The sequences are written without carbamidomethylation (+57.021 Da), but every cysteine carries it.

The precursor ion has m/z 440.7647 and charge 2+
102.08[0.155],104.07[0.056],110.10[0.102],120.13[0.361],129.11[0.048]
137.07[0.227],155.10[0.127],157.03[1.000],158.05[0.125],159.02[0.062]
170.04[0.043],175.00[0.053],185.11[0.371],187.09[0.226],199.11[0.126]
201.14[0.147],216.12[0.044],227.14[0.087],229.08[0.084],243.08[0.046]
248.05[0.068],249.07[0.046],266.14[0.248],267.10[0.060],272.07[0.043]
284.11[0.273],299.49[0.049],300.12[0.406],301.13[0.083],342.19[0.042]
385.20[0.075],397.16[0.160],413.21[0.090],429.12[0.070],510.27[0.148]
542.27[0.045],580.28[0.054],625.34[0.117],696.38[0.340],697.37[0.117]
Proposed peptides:
#1 ALADLIEK[+8.0142]	0.99
Mods: a heavy SILAC label on K8
Calculated monoisotopic mass: 879.5157 Da
Error: -0.9 ppm
Cleavages seen: 6 of 7
Protein's organism: Homo sapiens
Measured neutral mass: 879.515 Da
Annotated peaks: {"y1-H2O": 137.07, "y1": 155.10, "a2": 157.03, "b2": 185.11, "y2-H2O": 266.14, "y2": 284.11, "y3": 397.16, "y4": 510.27, "b6-NH3": 580.28, "y5": 625.34, "y6": 696.38, "y6 isotope": 697.37}

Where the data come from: Sample species: Homo sapiens. MS instrument: Orbitrap Fusion. Expect fragment mass errors of up to 0.5 m/z.